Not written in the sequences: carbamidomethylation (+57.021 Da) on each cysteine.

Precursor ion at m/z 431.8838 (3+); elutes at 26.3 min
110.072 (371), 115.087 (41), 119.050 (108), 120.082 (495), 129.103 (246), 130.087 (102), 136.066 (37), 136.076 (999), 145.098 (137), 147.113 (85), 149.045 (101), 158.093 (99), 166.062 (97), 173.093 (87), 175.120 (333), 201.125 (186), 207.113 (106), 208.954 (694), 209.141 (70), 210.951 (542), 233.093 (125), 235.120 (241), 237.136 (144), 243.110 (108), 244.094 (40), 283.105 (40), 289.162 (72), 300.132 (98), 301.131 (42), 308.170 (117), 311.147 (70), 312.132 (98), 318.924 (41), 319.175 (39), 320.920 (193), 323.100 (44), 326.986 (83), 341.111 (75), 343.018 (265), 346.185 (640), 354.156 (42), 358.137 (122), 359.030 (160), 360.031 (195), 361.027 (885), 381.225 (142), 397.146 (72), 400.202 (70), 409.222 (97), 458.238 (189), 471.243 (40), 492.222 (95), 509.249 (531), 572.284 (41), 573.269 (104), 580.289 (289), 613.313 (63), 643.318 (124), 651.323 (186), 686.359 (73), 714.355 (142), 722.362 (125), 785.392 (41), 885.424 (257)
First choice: TAVHYAAAYGNR
P(correct): 0.99
PTMs: none; Formula: C57H84N18O17; Calculated mass: 1292.6262 Da; Organism: Homo sapiens; Precursor neutral mass: 1292.630 Da
Ions assigned: immonium Y at 136.076, y3 at 346.185, y4 at 509.249, immonium H at 110.072, y1 at 175.120, y5 at 580.289, y8 at 885.424, y6 at 651.323, internal VH at 237.136, b7 at 714.355, a4 at 381.225, a2 at 145.098, y7 at 722.362, b6 at 643.318, internal AVH at 308.170, y1-NH3 at 158.093, b4 at 409.222, y4-NH3 at 492.222, b2 at 173.093, y2 at 289.162, internal VH-CO at 209.141, internal VHY at 400.202, internal HY at 301.131, b5 at 572.284, b8 at 785.392

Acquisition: The specimen is from Homo sapiens. Frag. method: HCD.